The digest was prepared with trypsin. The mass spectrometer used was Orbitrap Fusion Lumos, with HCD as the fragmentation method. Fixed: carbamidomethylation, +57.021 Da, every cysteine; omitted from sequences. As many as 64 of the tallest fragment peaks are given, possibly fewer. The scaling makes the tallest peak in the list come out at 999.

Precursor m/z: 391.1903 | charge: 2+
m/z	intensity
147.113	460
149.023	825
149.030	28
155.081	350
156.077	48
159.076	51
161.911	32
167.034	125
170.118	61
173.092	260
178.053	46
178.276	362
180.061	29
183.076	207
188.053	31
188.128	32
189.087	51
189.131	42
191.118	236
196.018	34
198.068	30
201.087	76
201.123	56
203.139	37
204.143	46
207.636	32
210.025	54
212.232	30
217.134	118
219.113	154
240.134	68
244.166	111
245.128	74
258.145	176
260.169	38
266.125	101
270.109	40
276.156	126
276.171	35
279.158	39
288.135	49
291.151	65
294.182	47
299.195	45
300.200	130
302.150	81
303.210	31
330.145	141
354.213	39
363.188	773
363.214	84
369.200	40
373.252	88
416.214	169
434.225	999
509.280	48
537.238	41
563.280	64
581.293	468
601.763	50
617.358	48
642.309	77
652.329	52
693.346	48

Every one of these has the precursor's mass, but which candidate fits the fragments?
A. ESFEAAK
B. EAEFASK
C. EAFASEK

C, EAFASEK. Counting the matched b and y ions gives 2 for A, 5 for B and 8 for C.

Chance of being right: 0.99
Peak annotations: y_1 (147.113); int. AS (159.076); a_2 (173.092); b_2-H2O (183.076); int. AF-CO (191.118); b_2 (201.087); int. AF (219.113); y_2-H2O (258.145); y_2 (276.156); y_5²⁺ (291.151); b_3-H2O (330.145); y_3 (363.188); y_4-H2O (416.214); y_4 (434.225); y_5-H2O (563.280); y_5 (581.293); y_6 (652.329)